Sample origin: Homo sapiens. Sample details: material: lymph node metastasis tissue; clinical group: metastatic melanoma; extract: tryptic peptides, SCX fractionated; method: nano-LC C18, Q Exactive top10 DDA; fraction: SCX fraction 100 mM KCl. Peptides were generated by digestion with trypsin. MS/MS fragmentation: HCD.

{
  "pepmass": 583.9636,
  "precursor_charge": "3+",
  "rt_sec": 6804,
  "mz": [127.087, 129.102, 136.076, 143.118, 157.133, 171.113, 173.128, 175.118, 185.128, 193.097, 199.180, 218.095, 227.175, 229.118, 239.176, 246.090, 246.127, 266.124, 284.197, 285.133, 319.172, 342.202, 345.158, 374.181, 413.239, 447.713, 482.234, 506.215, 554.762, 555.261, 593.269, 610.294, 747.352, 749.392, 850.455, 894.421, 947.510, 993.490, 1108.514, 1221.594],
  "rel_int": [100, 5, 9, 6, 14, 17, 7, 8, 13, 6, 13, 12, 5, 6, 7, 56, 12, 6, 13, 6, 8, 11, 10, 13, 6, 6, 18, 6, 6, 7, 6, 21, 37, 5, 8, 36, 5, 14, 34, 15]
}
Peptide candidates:
- [Carbamyl]-AMVALIDVFHQYSGR (99%)
Calculated monoisotopic mass: 1748.8668 Da | Cleavages seen: 11 of 14 | Protein match: Protein S100-B (S100B, P04271) | Position in protein: 7-21 | Taxon: Homo sapiens | Order taken from the database: A1-M2, A4-L5, S13-G14
Marked peaks:
246.09  b2
747.35  y6
894.42  y7
1108.51  y9
610.29  y5
482.23  y4
171.11  internal VA
1221.59  y10
993.49  y8
157.13  internal AL-CO
199.18  internal LI-CO
185.13  internal AL
374.18  y6^2+
284.20  internal VAL
218.10  a2
342.20  internal LID
345.16  b3
136.08  imm Y
319.17  y3
175.12  y1
555.26  y9^2+ iso1
413.24  internal ALID
143.12  internal VA-CO
266.12  internal HQ
229.12  internal ID
593.27  y5-NH3
285.13  internal FH
447.71  y7^2+
554.76  y9^2+
227.18  internal LI